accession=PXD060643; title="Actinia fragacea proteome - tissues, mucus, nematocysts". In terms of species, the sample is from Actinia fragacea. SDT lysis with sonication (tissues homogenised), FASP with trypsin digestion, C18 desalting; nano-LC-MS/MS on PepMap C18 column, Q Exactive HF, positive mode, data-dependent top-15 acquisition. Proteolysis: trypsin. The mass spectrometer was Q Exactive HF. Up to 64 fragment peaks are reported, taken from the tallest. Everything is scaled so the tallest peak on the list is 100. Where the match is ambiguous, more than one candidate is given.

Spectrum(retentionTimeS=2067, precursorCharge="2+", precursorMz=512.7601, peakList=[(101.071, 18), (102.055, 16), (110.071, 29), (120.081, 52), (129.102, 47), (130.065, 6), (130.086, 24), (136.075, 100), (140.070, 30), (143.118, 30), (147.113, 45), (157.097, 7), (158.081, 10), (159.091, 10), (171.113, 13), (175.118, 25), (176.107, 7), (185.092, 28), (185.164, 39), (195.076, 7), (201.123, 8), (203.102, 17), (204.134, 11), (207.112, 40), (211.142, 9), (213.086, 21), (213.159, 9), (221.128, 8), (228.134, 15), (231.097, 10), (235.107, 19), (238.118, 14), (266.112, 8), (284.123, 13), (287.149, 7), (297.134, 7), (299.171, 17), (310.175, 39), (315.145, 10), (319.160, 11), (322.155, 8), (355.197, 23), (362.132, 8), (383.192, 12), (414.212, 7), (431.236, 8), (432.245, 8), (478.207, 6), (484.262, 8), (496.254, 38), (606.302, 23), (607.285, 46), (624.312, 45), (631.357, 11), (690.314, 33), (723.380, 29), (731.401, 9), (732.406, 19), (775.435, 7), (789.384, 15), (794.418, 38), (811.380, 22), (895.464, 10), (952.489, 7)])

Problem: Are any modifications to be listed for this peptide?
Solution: No.

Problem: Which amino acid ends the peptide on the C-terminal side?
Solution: K (lysine).

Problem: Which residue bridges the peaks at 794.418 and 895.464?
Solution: Gap: 101.046 | Match: threonine (T) | Residue mass: 101.048

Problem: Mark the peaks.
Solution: [(101.071, "Imm-Q"), (102.055, "a1+"), (129.102, "y1-H2O+"), (130.086, "y1-NH3+"), (136.075, "Imm-Y"), (143.118, "internal AV-CO"), (147.113, "y1+"), (159.091, "Imm-W"), (171.113, "internal AV"), (203.102, "a2+"), (213.086, "b2-H2O+"), (228.134, "internal VQ"), (231.097, "b2+"), (284.123, "b3-H2O+"), (287.149, "internal QW-CO"), (299.171, "internal AVQ"), (310.175, "y2+"), (315.145, "internal QW"), (383.192, "b4-H2O+"), (414.212, "internal VQW"), (478.207, "internal QWY"), (496.254, "y3+"), (606.302, "y4-H2O+"), (607.285, "y4-NH3+"), (624.312, "y4+"), (723.380, "y5+"), (794.418, "y6+"), (895.464, "y7+")]

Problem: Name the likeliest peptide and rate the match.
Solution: ETAVQWYK
Confidence in the match: 99%